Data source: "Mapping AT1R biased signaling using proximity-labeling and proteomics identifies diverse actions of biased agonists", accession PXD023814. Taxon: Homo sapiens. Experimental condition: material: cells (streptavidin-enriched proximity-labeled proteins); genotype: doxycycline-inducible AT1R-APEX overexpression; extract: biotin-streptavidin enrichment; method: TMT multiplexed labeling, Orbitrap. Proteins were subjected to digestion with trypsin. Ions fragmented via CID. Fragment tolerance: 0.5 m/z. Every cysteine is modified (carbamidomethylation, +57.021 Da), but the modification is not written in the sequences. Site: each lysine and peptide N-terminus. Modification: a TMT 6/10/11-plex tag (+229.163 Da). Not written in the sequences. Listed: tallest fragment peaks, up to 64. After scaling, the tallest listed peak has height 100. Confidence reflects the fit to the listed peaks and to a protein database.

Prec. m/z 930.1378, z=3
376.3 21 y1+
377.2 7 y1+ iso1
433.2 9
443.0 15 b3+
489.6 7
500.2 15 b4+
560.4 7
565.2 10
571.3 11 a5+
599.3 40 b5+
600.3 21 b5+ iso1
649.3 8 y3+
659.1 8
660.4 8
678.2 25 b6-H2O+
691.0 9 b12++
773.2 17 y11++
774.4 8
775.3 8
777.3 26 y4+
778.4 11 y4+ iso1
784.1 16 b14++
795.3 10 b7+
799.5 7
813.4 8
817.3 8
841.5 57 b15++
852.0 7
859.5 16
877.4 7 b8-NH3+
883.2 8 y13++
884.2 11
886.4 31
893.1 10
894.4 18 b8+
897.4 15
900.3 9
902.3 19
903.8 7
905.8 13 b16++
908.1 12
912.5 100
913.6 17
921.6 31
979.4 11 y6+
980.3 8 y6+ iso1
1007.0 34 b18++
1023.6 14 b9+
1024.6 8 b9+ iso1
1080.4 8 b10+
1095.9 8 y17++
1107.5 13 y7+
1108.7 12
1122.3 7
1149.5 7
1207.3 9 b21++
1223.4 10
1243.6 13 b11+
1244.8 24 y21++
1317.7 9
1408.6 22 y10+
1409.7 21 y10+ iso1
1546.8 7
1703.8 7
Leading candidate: AAAGVPVVEGYHGEDQSDQCLK
Confidence in the match: confident, 99%
Molecular formula: C114[13C]8H192N30[15N]2O40S
Theoretical neutral mass: 2787.3903 Da
Precursor mass error: +0.4 ppm
Explained intensity: 56%
Bond coverage: 16 of 21
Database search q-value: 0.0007
Protein match: Methylcrotonoyl-CoA carboxylase subunit alpha, mitochondrial (MCCC1, Q96RQ3)
Protein's organism: Homo sapiens
Order not shown by the fragments: P6-V7, G13-E14, S17-D18, C20-L21